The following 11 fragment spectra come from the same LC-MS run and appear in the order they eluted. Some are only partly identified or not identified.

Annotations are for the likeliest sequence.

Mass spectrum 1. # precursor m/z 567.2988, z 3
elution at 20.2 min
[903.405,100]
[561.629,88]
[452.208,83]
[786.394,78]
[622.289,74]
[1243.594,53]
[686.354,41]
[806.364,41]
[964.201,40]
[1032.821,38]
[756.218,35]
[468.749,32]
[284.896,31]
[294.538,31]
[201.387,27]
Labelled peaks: y(7)+ (806.36), y(8)+ (903.41), y(8)++ (452.21), y(11)+ (1243.59), y(11)++ (622.29), y(12)++ (686.35), y(14)++ (786.39), parent-NH3+++ (561.63)
Leading candidate: KSLKPDKPDSEEQAK (good, 90%)
Chemical formula: C72H122N20O27
Mass error: -2.5 ppm
Share of listed intensity explained: 71%
Residues the ladder does not order: S2-L3, P5-K7, D9-K15

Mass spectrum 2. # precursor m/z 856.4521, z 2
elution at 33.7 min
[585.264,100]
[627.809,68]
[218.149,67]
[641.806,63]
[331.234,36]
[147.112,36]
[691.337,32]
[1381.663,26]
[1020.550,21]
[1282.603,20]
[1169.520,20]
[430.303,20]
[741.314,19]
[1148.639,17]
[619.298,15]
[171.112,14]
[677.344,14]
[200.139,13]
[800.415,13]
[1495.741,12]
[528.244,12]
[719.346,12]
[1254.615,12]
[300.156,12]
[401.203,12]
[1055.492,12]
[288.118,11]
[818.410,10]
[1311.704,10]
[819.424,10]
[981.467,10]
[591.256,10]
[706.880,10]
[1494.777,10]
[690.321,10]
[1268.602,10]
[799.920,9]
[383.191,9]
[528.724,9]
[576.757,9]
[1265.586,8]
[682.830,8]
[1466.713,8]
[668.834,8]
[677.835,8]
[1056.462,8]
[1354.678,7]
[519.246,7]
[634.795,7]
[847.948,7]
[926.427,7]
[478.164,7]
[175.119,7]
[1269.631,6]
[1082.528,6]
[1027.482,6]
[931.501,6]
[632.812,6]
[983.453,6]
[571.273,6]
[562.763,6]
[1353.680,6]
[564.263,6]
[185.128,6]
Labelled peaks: y(1)+ (147.11), y(2)+ (218.15), y(3)+ (331.23), y(4)+ (430.30), y(9)+ (1020.55), y(10)+ (1148.64), y(11)+ (1311.70), y(12)++ (706.88), y(14)++ (799.92), b(2)+ (171.11), b(3)+ (300.16), b(4)+ (401.20), b(5)+ (564.26), b(8)+ (926.43), b(9)+ (1055.49), b(9)++ (528.24), b(10)+ (1169.52), b(10)++ (585.26), b(11)+ (1282.60), b(11)++ (641.81), b(12)+ (1381.66), b(12)++ (691.34), b(13)+ (1494.78), y(2)-H2O+ (200.14), b(4)-H2O+ (383.19), b(10)-NH3++ (576.76), b(11)-NH3+ (1265.59), b(12)-NH3++ (682.83), a(9)+ (1027.48), a(11)+ (1254.62), a(12)+ (1353.68), parent-NH3++ (847.95), int IA (185.13), int GET (288.12), int D[Dehydrated]HEN (478.16), y(14)++ M+1 (800.42), a(12)+ M+1 (1354.68)
Leading candidate: LGETYKD[Dehydrated]HENIVIAK (good, 85%); alternatively something unlisted (speculative, 15%)
Chemical formula: C77H122N20O24
Mass error: -2.6 ppm
Share of listed intensity explained: 70%
Residues the ladder does not order: D7-H8

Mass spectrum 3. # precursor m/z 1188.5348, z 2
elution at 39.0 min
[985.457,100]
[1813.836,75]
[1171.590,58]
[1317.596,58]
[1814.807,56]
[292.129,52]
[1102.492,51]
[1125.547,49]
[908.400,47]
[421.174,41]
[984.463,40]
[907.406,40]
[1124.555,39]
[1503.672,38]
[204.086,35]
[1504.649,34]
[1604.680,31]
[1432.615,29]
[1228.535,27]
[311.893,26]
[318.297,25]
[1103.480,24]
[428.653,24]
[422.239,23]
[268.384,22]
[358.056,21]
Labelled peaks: y(4)+ (422.24), y(11)+ (1102.49), y(13)+ (1317.60), y(14)+ (1432.62), y(15)+ (1503.67), y(18)+ (1813.84), y(18)++ (907.41), b(2)+ (292.13), b(3)+ (421.17)
Leading candidate: YQEAAPNVAN[Deamidated]NTGPHAASC[Carbamidomethyl]FGAK (good, 90%)
Chemical formula: C101H150N30O35S
Mass error: -2.1 ppm
Share of listed intensity explained: 38%
Residues the ladder does not order: Y1-Q2, P6-V8, N11-T12, G13-C19, F20-K23

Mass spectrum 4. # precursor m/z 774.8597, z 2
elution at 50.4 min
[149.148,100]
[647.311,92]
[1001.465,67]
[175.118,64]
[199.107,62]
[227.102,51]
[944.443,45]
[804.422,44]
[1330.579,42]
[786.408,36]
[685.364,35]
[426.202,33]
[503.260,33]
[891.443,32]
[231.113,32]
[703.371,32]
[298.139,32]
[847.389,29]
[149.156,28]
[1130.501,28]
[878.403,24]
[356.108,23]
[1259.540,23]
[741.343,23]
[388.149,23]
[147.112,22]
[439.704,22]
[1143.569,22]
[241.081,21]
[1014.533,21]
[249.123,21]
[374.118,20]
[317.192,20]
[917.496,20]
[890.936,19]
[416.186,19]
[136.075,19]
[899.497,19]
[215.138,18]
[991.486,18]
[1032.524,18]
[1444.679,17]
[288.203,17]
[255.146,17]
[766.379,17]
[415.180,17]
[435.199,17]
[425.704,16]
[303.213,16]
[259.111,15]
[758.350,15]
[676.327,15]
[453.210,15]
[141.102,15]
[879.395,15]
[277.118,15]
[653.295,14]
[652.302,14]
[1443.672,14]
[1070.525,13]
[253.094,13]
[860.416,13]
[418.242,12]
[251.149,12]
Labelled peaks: none
Leading candidate: unknown

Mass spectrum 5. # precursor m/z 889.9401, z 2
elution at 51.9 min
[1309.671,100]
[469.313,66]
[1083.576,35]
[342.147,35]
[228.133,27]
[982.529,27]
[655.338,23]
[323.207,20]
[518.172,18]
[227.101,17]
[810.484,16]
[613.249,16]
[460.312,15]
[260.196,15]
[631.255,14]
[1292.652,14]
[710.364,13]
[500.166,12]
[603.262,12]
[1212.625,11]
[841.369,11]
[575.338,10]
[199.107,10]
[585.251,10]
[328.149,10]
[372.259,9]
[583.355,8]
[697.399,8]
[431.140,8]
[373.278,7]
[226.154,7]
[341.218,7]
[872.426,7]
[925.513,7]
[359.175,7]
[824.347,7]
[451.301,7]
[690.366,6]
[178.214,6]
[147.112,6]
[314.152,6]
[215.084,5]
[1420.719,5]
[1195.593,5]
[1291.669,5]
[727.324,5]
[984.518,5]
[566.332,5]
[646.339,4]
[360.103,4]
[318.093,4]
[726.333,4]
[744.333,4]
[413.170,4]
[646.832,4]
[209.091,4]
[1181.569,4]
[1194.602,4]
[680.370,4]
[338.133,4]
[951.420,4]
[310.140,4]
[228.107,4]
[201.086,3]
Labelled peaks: y(1)+ (147.11), y(3)+ (372.26), y(4)+ (469.31), y(5)+ (583.36), y(6)+ (697.40), y(7)+ (810.48), y(8)+ (925.51), y(9)+ (982.53), y(10)+ (1083.58), y(11)+ (1212.63), y(12)+ (1309.67), y(12)++ (655.34), b(3)+ (342.15), y(4)-H2O+ (451.30), y(5)-NH3+ (566.33), y(6)-NH3+ (680.37), y(11)-H2O+ (1194.60), y(11)-NH3+ (1195.59), y(12)-H2O+ (1291.67), y(12)-NH3+ (1292.65), y(12)-H2O++ (646.34), y(12)-NH3++ (646.83), y(13)-H2O++ (710.36), a(2)+ (215.08), a(3)+ (314.15), int PE-CO (199.11), int PE-H2O (209.09), int PK (226.15), int PE (227.10), int VQ (228.13), int PET-H2O (310.14), int PPK (323.21), int PET (328.15), int PE M+1 (228.11)
Leading candidate: C[Pyro-carbamidomethyl]VVQPETGDLNNPPKK (fair, 70%); alternatively something unlisted (speculative, 30%)

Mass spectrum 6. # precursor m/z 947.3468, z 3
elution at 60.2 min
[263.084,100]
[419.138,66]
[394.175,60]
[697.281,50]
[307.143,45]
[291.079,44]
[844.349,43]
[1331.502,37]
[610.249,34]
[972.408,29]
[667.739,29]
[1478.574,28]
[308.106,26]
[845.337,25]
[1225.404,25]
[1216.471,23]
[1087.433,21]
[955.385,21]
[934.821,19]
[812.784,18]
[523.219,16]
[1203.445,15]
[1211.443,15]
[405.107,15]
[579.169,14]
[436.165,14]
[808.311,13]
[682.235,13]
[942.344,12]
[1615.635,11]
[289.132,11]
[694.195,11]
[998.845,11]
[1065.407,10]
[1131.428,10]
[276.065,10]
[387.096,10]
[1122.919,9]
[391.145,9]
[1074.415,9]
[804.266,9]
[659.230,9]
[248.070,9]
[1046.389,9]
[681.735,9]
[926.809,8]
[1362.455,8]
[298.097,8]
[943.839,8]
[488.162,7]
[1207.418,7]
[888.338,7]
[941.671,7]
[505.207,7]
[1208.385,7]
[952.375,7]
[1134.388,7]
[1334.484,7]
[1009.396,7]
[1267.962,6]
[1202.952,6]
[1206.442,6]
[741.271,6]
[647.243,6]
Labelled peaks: y(2)+ (307.14), y(3)+ (394.18), y(4)+ (523.22), y(5)+ (610.25), y(6)+ (697.28), y(7)+ (844.35), y(8)+ (972.41), y(9)+ (1087.43), y(10)+ (1216.47), y(11)+ (1331.50), y(12)+ (1478.57), y(13)+ (1615.64), y(13)++ (808.31), y(14)++ (888.34), y(15)++ (952.38), y(16)++ (1009.40), y(18)++ (1131.43), y(19)++ (1211.44), b(2)+ (291.08), b(3)+ (419.14), b(4)+ (579.17), b(5)+ (694.20), b(9)+ (1225.40), b(10)+ (1362.46), b(10)++ (681.74), b(12)++ (812.78), b(14)++ (934.82), b(15)++ (998.85), y(2)-H2O+ (289.13), y(4)-H2O+ (505.21), y(8)-NH3+ (955.39), y(17)-NH3++ (1065.41), y(18)-NH3++ (1122.92), b(9)-NH3+ (1208.39), b(12)-NH3++ (804.27), a(2)+ (263.08), a(3)+ (391.15), parent-NH3+++ (941.67), int SC[Carbamidomethyl] (248.07), int C[Carbamidomethyl]D (276.07), int C[Carbamidomethyl]H (298.10), int C[Carbamidomethyl]DE-H2O (387.10), int C[Carbamidomethyl]DE (405.11), int FQC[Carbamidomethyl] (436.17), int DEDQ (488.16), b(10)++ M+1 (682.24)
Leading candidate: C[Pyro-carbamidomethyl]FQC[Carbamidomethyl]DENKC[Carbamidomethyl]HFDEDQFSSESC[Carbamidomethyl]K (fair, 75%); alternatively something unlisted (speculative, 25%)

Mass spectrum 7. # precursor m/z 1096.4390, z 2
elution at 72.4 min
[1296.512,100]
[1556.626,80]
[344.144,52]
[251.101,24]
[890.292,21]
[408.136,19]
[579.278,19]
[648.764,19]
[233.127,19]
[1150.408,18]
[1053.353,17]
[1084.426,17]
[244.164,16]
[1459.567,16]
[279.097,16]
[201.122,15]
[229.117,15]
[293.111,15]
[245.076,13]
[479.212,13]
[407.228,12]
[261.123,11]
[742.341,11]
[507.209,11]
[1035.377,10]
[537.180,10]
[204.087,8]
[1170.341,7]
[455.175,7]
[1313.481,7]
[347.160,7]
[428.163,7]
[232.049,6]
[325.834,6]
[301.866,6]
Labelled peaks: y(2)+ (244.16), y(3)+ (407.23), y(5)+ (579.28), y(6)+ (742.34), y(10)+ (1084.43), y(12)+ (1296.51), y(12)++ (648.76), y(13)+ (1459.57), y(14)+ (1556.63), b(2)+ (229.12), b(3)+ (344.14), b(4)+ (507.21), a(2)+ (201.12), a(4)+ (479.21), int PY-CO (233.13), int ED (245.08), int DY-CO (251.10), int PY (261.12), int DY (279.10), int YE (293.11), int EDY (408.14), int EDYE (537.18)
Leading candidate: VEDYEPYPDD[Dehydrated]GMGYGDYPK (fair, 75%); alternatively VEDYEPYPD[Dehydrated]DGMGYGDYPK (speculative, 10%); alternatively something unlisted (speculative, 15%)

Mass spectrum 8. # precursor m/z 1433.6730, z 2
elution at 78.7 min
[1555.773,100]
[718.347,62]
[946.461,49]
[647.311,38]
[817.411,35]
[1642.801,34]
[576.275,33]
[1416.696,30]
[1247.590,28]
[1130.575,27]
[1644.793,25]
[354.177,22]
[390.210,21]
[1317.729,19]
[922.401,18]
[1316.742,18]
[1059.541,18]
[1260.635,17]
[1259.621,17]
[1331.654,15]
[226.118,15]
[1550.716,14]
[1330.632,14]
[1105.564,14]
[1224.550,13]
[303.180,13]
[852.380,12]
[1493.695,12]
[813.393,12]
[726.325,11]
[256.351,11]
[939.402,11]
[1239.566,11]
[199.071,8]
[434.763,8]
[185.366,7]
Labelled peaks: y(3)+ (303.18), y(4)+ (390.21), y(6)+ (576.28), y(7)+ (647.31), y(8)+ (718.35), y(9)+ (817.41), y(10)+ (946.46), y(11)+ (1059.54), y(12)+ (1130.58), y(13)+ (1259.62), y(16)+ (1555.77), y(17)+ (1642.80), y(26)++ (1247.59), b(13)+ (1224.55), y(17)-NH3++ (813.39), b(3)-H2O+ (226.12), b(9)-H2O+ (852.38), int PQQ (354.18), y(13)+ M+1 (1260.64)
Leading candidate: VSGEPQQSGD[Dehydrated]GSLSPQAEAIEVAAGESAGR (speculative, 25%); alternatively VSGEPQQS[Dehydrated]GDGSLSPQAEAIEVAAGESAGR (speculative, 5%); alternatively VSGEPQQSGDGS[Dehydrated]LSPQAEAIEVAAGESAGR (speculative, 5%); alternatively something unlisted (fair, 65%)

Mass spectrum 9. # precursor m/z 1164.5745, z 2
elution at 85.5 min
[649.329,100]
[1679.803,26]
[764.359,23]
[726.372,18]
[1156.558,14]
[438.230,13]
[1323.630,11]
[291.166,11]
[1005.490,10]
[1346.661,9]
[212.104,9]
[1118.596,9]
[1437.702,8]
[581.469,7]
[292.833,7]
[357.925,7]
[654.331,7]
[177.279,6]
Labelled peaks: y(3)+ (291.17), y(4)+ (438.23), y(6)+ (649.33), y(7)+ (764.36), y(9)+ (1005.49), y(10)+ (1118.60), b(12)+ (1323.63), b(13)++ (726.37), b(15)+ (1679.80), int PN (212.10)
Leading candidate: NQKDDVAQTD[Dehydrated]LLQIDPNFGSK (speculative, 10%); alternatively NQKD[Dehydrated]DVAQTDLLQIDPNFGSK (speculative, 10%); alternatively NQKDD[Dehydrated]VAQTDLLQIDPNFGSK (speculative, 10%); alternatively something unlisted (fair, 70%)

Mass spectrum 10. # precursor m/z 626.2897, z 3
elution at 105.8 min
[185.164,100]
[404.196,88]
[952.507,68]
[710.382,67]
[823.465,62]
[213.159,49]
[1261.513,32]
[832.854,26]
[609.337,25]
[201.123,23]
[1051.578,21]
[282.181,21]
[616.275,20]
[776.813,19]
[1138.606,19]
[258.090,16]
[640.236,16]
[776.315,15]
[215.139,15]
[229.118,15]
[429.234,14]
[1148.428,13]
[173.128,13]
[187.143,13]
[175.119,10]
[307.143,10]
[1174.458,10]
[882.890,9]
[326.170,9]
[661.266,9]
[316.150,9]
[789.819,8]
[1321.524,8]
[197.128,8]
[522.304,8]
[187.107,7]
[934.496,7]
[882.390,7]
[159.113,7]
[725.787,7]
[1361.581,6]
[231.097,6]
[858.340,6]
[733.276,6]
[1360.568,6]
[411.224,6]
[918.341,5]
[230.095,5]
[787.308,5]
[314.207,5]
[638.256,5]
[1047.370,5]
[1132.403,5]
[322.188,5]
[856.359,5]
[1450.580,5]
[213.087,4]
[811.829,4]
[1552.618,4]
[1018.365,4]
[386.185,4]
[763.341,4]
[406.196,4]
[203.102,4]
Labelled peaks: y(2)+ (307.14), y(3)+ (404.20), y(5)+ (638.26), y(7)+ (856.36), y(10)+ (1174.46), y(11)+ (1321.52), y(11)++ (661.27), y(12)+ (1450.58), y(12)++ (725.79), y(13)++ (776.32), y(14)++ (832.85), y(15)++ (882.39), b(2)+ (213.16), y(3)-H2O+ (386.19), a(2)+ (185.16), int VIT (314.21), y(13)++ M+1 (776.81), y(15)++ M+1 (882.89)
Leading candidate: IVITEFGTC[Carbamidomethyl]AFPDPC[Carbamidomethyl]K + a sodium ion in place of a proton (+21.982 Da) (site open) (good, 90%)

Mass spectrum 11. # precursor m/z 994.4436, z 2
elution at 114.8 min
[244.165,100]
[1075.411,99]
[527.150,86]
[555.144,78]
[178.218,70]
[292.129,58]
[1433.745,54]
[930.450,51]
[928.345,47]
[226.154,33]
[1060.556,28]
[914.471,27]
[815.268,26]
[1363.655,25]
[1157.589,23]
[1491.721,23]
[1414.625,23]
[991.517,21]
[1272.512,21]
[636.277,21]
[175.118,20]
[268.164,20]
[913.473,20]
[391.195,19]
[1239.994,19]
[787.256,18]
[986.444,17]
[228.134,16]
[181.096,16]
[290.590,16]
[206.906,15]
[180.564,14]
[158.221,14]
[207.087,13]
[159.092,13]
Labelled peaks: y(2)+ (244.17), y(9)+ (913.47), y(10)+ (1060.56), y(13)+ (1433.75), b(4)+ (555.14), b(6)+ (815.27), b(7)+ (928.35), b(8)+ (1075.41), b(10)++ (636.28), y(2)-H2O+ (226.15), a(4)+ (527.15), int PVA (268.16)
Leading candidate: C[Carbamidomethyl]C[Carbamidomethyl]N[Ammonia-loss]HPYLFPVAAMEAPK (tentative, 40%); alternatively something unlisted (tentative, 60%)

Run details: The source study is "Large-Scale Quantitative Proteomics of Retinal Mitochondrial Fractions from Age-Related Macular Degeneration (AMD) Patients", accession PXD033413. The sample was taken from Homo sapiens. Sample details: material: retinal pigment epithelium, organelle-enriched fraction; clinical group: early AMD (Minnesota Grading System stage 2). Enzyme: trypsin. The measurements were made on Orbitrap Fusion Lumos.